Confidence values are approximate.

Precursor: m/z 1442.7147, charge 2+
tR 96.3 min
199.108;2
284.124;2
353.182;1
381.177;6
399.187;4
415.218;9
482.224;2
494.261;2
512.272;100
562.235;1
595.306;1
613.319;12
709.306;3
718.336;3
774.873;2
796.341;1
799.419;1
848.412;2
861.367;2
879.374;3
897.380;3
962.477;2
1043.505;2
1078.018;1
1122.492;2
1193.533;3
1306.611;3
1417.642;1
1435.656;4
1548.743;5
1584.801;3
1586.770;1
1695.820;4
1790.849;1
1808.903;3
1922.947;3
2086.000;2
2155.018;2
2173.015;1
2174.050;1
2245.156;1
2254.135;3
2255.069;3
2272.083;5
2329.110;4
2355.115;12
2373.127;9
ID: ESHAHFSTPQALELFLNYSVTPPGEI, probability 99%
Chemical formula: C132H194N32O41
Calculated mass: 2883.4079 Da
Share of listed intensity explained: 91%
Backbone bonds with an ion: 17 of 25
Peak assignments: y5 512.272, y6 613.319, b21-H2O 2355.115, y4 415.218, b21 2373.127, int PPGE 381.177, b20 2272.083, b14 1548.743, b15 1695.820, b13 1435.656, b12 1306.611, b8 897.380, b16 1808.903, b8-H2O 879.374, b20-NH3 2255.069, b6 709.306, b17 1922.947, b13++ 718.336, b11 1193.533, b18 2086.000, int PGE 284.124, b14++ 774.873, b15++ 848.412, b10 1122.492, y5-H2O 494.261, int TP 199.108, b18++ 1043.505, b19-H2O 2155.018, y9 962.477, b5 562.235, b7 796.341, b19 2173.015, y6-H2O 595.306, b13-H2O 1417.642, int TPPG 353.182, b19-H2O++ 1078.018, y8 799.419

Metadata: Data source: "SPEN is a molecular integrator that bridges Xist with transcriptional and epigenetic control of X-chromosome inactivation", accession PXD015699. Sample origin: Mus musculus. The sample: material: nuclear extract; extract: GFP-trap immunoprecipitate. The peptides come from proteins digested with trypsin. For these measurements the instrument was Q Exactive HF-X and fragmentation was done by HCD.